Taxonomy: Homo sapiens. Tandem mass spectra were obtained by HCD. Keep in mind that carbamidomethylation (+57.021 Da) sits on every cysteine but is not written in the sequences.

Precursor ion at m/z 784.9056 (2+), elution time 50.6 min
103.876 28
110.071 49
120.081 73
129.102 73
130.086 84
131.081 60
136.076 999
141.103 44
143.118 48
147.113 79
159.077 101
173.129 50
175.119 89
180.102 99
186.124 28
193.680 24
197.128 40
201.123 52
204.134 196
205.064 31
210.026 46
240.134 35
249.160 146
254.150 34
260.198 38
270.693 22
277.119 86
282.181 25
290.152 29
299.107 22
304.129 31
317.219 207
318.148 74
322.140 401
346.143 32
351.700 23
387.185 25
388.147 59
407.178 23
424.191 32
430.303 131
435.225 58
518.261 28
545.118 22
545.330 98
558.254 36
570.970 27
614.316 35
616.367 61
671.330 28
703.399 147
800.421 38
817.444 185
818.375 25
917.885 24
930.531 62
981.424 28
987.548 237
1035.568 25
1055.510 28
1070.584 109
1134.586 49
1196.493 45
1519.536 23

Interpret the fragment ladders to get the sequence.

The uncharged mass of the precursor at m/z 784.9056 (2+) is 1567.797 Da.

Reading from the C-terminal end, the y series starts at water plus a proton (19.018):
y2 204.134: +185.116 = a mass that would fit G + K
y3 317.219: +113.085 = L/I
y4 430.303: +113.084 = L/I
y5 545.330: +115.027 = D
y6 616.367: +71.037 = A
y7 703.399: +87.032 = S
y8 817.444: +114.045 = N
y9 930.531: +113.087 = L/I
y10 987.548: +57.017 = G
y11 1134.586: +147.038 = M(+15.99)
MH+ exceeds the last y ion by 434.22, corresponding to a gap, left open

b series, read from the N-terminus, starting from a proton (1.007):
b2 159.077: +158.070 = a mass that would fit A + S, or G + T
b3 322.140: +163.063 = Y
b4 435.225: +113.085 = L/I

Together the steps give (158.070 Da)YLM(ox)GLNSADLL(185.116 Da), with each open stretch written as its mass. Mass does not tell L from I, so L stands for either.

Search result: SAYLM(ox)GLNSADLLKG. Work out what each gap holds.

SA weighs 158.069, for the gap of 158.070.
KG weighs 185.116, for the gap of 185.116.
The peptide's calculated mass is 1567.792 Da.

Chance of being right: 99%
Assigned peaks:
a_2: 131.081
immonium Y: 136.076
b_2: 159.077
y_2-H2O: 186.124
y_2: 204.134
M(ox)G internal: 205.064
b_3-H2O: 304.129
y_3: 317.219
LM(ox)G internal: 318.148
b_3: 322.140
SADL internal: 387.185
NSAD internal: 388.147
YLM(ox) internal: 424.191
y_4: 430.303
b_4: 435.225
b_5-CH4SO: 518.261
y_5: 545.330
y_6: 616.367
y_7: 703.399
y_8-NH3: 800.421
y_8: 817.444
y_9: 930.531
y_10: 987.548
y_11-CH4SO: 1070.584
y_11: 1134.586